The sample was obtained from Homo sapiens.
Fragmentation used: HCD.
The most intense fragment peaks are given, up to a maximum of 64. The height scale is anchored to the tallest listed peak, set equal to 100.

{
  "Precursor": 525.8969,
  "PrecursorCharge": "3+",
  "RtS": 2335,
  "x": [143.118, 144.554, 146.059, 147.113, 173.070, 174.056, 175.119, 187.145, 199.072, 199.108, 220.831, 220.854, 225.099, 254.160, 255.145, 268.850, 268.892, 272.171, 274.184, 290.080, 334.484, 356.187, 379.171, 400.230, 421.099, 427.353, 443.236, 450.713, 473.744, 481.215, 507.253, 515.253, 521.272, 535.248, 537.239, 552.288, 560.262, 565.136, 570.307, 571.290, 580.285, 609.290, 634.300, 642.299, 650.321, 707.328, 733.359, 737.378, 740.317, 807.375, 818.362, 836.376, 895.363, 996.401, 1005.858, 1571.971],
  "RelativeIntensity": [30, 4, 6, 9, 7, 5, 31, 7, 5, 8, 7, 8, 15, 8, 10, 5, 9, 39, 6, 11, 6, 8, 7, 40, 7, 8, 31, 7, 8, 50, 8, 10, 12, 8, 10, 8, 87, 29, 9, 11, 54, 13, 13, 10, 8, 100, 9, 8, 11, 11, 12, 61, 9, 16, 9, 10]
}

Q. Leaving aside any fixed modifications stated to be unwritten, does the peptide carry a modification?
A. Yes, it carries carbamidomethylation on C7 and carbamidomethylation on C10.

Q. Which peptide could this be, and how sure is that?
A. SHQGAVC(cam)EFC(cam)QPR [99%]

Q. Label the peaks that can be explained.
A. y5 = 707.328, y4 = 560.262, y6 = 836.376, b6 = 580.285, b5 = 481.215, y3 = 400.230, y2 = 272.171, y1 = 175.119, y7 = 996.401, b2 = 225.099, y6-H2O = 818.362, int. C(cam)E = 290.080, b7 = 740.317, y2-NH3 = 255.145, y2-H2O = 254.160, a6 = 552.288

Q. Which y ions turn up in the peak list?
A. y1, y2, y3, y4, y5, y6 and y7.

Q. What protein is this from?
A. DNA polymerase delta catalytic subunit (POLD1, P28340), residues 1020 to 1032.